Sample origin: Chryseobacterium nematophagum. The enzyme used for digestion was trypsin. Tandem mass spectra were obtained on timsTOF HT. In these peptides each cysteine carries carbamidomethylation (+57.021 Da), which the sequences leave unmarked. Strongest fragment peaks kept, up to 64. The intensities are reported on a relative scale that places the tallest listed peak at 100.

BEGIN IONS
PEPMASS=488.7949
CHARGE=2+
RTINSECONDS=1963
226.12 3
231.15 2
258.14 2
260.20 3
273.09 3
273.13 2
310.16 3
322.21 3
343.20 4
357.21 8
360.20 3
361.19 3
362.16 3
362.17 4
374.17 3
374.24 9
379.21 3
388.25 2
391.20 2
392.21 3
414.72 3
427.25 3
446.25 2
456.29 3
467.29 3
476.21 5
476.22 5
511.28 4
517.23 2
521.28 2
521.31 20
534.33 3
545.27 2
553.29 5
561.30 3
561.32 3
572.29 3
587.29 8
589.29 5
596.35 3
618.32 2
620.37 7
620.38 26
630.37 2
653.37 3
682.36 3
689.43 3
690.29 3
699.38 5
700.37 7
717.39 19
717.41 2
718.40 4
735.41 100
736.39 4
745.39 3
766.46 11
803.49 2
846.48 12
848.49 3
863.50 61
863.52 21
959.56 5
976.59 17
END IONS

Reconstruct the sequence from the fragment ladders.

With a charge of 2+, the precursor at m/z 488.7949 amounts to 975.575 Da as a neutral molecule.

In the y series, reading runs from the C-terminus and begins at water plus a proton (19.018):
y2 260.20: +241.18 = a gap consistent with K + L/I
y3 374.24: +114.04 = N
y4 521.31: +147.07 = F
y5 620.38: +99.07 = V
y6 735.41: +115.03 = D
y7 863.50: +128.09 = K
Remainder from the last y ion to MH+: 113.08 = L/I

Beginning at a proton (1.007), read the b ions from the N-terminus:
b ion 357.21: +356.20 = residues not identified by this step
b ion 456.29: +99.08 = V
b ion 717.39: +261.10 = a gap consistent with F + N
From the final b ion to the whole peptide (MH+ minus water): 241.18 = a gap consistent with K + L/I

Sequence with mass gaps: LKDVFN[gap 241.18]. Mass does not tell L from I, so L stands for either.

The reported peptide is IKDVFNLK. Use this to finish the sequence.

LK accounts for the 241.18 gap (calc. 241.179).
Total: 975.575 Da calculated, 975.575 Da from the precursor.

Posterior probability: 0.99
Fragment matches: y2 (260.20), KDV internal (343.20), b3 (357.21), VFN internal (361.19), DVF internal (362.17), y3 (374.24), b4 (456.29), DVFN internal (476.22), y4 (521.31), y5 (620.38), b6-H2O (699.38), b6-NH3 (700.37), b6 (717.39), y6 (735.41), y7-NH3 (846.48), y7 (863.50), prec (976.59)